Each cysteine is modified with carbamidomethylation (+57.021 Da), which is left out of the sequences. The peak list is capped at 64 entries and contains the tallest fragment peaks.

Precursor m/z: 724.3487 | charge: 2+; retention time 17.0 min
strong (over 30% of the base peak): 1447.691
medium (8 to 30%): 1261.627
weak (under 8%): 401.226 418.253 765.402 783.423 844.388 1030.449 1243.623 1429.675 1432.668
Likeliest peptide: ADSYIDHIDSRR [0.90]
PTMs: none
Theoretical neutral mass: 1446.6852 Da
Precursor error: -1.6 ppm
Backbone bonds with an ion: 3 of 11
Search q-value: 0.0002
From protein: Ferrichrome-iron receptor (CCNA_01856, A0A0H3C999)
Neutral mass: 1446.683 Da
Stretches of unproven order: A1-D2, S3-D6, H7-D9, S10-R12
Ion assignments: 1447.691 is p, 1261.627 is y10, 783.423 is y6, 418.253 is y3, 1243.623 is y10-H2O, 1030.449 is b9, 765.402 is y6-H2O, 401.226 is y3-NH3

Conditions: This sample is of Caulobacter vibrioides NA1000 origin. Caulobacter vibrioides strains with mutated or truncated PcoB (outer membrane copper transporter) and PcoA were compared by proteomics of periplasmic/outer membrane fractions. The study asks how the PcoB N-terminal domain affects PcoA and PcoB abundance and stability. Sample conditions: strain: NA1000; medium: PYE. Cleavage enzyme: trypsin. Spectrometer: timsTOF Pro.